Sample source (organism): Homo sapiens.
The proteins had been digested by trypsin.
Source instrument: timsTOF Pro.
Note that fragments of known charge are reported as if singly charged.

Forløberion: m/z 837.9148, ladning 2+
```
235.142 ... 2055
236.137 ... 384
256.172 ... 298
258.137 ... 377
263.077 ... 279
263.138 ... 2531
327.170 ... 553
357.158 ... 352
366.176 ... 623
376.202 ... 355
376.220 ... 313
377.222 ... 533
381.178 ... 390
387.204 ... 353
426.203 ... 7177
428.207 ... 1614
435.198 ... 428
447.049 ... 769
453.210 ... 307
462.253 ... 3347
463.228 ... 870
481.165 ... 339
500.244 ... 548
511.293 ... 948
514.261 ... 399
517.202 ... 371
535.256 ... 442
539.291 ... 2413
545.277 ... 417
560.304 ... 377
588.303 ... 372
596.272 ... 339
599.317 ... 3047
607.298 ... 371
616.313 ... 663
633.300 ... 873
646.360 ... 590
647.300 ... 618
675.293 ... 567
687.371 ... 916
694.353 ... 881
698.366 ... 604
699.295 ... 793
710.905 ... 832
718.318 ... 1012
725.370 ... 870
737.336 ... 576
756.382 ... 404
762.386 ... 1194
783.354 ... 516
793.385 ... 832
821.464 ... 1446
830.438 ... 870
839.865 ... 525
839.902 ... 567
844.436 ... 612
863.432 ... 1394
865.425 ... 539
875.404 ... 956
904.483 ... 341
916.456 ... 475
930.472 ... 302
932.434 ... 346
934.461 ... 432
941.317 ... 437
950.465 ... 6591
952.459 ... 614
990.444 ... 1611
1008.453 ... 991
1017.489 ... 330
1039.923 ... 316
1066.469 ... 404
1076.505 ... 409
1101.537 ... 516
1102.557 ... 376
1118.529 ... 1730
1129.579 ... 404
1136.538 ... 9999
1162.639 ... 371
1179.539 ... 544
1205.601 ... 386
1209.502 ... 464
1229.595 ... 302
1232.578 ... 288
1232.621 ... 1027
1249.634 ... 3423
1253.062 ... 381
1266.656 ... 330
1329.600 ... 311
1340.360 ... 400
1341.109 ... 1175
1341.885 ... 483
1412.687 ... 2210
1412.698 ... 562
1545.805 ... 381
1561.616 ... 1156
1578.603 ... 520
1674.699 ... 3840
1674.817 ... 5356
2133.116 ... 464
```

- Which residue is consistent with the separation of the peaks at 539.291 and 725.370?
  The separation is 186.079, consistent with tryptophan (W) at residue mass 186.079.

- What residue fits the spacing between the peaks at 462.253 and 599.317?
  Observed 137.064, residue mass 137.059, matched to histidine (H).

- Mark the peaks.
  y4 (462.25), y5 (599.32), y6 (762.39), y7 (863.43), y8 (950.47), y9 (1136.54), y10 (1249.63), y11 (1412.69), y12²⁺ (756.38), b2 (263.14), b3 (426.20), b4 (539.29), b5 (725.37), b8 (1076.51), b9²⁺ (607.30), y8-H2O (932.43), y9-H2O (1118.53), y10-NH3 (1232.58), y10-H2O²⁺ (616.31), a2 (235.14), a4 (511.29), parent (1674.82), int. HDL (366.18), int. IWS (387.20), int. HDLS (453.21), int. TYHD (517.20)

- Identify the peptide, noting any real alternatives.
  YVYIWSTYHDLSK
Confidence in the match: 99%

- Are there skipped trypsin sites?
  No, none.

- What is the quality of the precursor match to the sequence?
  Using the theoretical m/z of 837.9118, one obtains an error of +3.6 ppm.